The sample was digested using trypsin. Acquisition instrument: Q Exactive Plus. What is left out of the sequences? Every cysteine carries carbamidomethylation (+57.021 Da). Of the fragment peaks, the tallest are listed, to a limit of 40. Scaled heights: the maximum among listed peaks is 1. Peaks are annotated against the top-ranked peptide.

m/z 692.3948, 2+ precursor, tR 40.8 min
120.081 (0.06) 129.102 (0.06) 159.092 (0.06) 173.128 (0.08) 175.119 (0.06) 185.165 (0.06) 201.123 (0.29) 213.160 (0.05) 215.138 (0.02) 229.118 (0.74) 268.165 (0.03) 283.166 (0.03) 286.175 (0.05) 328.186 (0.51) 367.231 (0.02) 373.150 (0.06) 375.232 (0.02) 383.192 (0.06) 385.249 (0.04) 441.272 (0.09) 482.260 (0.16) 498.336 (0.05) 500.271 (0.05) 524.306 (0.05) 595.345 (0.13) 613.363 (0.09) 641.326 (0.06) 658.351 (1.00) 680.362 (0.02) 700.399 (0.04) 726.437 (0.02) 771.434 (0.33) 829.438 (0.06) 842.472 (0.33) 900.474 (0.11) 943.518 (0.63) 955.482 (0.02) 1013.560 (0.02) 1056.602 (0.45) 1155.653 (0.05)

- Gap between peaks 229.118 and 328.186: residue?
  The distance between the peaks is 99.068, which fits the residue mass of valine (V), 99.068.

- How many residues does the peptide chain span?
  It contains 13 residues.

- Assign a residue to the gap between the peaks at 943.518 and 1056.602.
  Gap: 113.084 | Match: leucine or isoleucine (L/I) | Residue mass: 113.084

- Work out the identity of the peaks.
  175.119 -> y1 +R, 375.232 -> y3 +VT, 658.351 -> y6 +PGE, 771.434 -> y7 +I, 842.472 -> y8 +A, 943.518 -> y9 +T, 1056.602 -> y10 +I, 229.118 -> b2 +DL, 328.186 -> b3 +V, 441.272 -> b4 +I, 726.437 -> b7 +TAI, 641.326 -> y6-NH3, 524.306 -> b5-H2O, 595.345 -> b6-H2O, 201.123 -> a2, 185.165 -> int LV-CO, 213.160 -> int LV, 215.138 -> int IT, 268.165 -> int IPG, 286.175 -> int ITA, 383.192 -> int PGEV

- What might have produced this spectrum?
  {"DLVITAIPGEVTR": "very high, 99%"}
Likely also present: GEWIAESDLPIR, 2+, precursor 693.36. Ions: 373.150 -> b3, 498.336 -> y4, 613.363 -> y5, 700.399 -> y6, 829.438 -> y7, 900.474 -> y8, 1013.560 -> y9